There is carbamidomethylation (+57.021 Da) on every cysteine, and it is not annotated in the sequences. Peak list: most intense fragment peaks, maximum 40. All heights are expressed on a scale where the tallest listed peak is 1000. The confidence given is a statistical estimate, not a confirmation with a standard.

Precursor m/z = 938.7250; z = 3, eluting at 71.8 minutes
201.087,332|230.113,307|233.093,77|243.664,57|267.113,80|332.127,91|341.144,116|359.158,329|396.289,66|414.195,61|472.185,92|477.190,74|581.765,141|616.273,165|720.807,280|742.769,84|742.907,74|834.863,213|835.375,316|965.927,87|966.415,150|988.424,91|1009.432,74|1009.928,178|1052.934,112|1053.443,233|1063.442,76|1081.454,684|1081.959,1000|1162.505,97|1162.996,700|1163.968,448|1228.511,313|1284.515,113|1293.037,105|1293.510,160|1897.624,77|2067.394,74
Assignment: SAAEMYGSSFDLDYDFQRDYYDR
Assignment confidence: 0.99
Close rivals: -
Modifications: none
Molecular formula: C124H168N30O44S
Monoisotopic mass: 2813.1551 Da
Mass error: -0.7 ppm
Explained intensity: 72%
From protein: Isoform C1 of Heterogeneous nuclear ribonucleoproteins C1/C2 (HNRNPC, P07910-2)
Position in protein: 100-122
Organism: Homo sapiens
Measured neutral mass: 2813.153 Da
Stretches of unproven order: S1-A3, F10-D11, L12-D13, Y14-D15, F16-D19, Y20-R23
Annotated peaks:
201.087,332 int. AE|230.113,307 b(3)|233.093,77 ?|243.664,57 ?|267.113,80 ?|332.127,91 int. AEM|341.144,116 b(4)-H2O|359.158,329 b(4)|396.289,66 ?|414.195,61 ?|472.185,92 b(5)-H2O|477.190,74 ?|581.765,141 y(8)++|616.273,165 y(4)|720.807,280 y(10)++|742.769,84 ?|742.907,74 ?|834.863,213 y(12)++|835.375,316 ?|965.927,87 y(14)++|966.415,150 ?|988.424,91 ?|1009.432,74 y(15)++|1009.928,178 ?|1052.934,112 y(16)++|1053.443,233 y(16)++ isotope|1063.442,76 ?|1081.454,684 y(17)++|1081.959,1000 y(17)++ isotope|1162.505,97 y(8)|1162.996,700 y(18)++|1163.968,448 ?|1228.511,313 y(19)++|1284.515,113 y(20)-NH3++|1293.037,105 y(20)++|1293.510,160 ?|1897.624,77 ?|2067.394,74 ?

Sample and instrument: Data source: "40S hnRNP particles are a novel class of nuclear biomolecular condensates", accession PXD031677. Organism(s): Homo sapiens. The digest was prepared with trypsin.